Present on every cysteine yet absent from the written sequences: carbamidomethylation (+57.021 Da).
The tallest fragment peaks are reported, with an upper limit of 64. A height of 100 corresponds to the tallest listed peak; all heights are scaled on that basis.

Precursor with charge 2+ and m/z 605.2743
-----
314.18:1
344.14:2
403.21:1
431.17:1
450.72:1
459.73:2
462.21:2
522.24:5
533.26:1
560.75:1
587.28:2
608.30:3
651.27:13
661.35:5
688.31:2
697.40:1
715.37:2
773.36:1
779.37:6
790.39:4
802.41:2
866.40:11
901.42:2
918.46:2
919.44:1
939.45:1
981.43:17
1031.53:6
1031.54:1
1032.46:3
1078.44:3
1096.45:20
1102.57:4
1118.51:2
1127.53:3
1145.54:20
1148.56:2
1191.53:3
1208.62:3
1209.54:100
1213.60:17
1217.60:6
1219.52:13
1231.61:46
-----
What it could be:
#1 IDDSKEAM[Oxidation]ER | almost certain, 99%
Modifications: oxidation on M8 | Elemental formula: C47H80N14O21S | Bonds covered: 6 of 9 | From protein: Transformer-2 protein homolog alpha (Tra2a, Q6PFR5) | Residues: 168-177 | Taxon: Mus musculus | Residues the ladder does not order: A7-R10
Ions assigned:
- 344.14: b3
- 431.17: b4
- 522.24: y4
- 587.28: y5-CH4SO
- 651.27: y5
- 688.31: b6
- 715.37: y6-CH4SO
- 779.37: y6
- 802.41: y7-CH4SO
- 866.40: y7
- 981.43: y8
- 1032.46: y9-CH4SO
- 1078.44: y9-H2O
- 1096.45: y9
- 1209.54: precursor

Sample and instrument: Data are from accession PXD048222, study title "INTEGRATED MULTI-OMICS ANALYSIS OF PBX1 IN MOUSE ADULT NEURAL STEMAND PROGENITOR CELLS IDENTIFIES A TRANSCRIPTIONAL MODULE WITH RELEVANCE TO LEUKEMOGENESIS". The sample material stems from Mus musculus. Digested with trypsin. What were the spectra measured on? timsTOF Pro 2. The software merged each recognised isotope cluster into one peak at charge 1.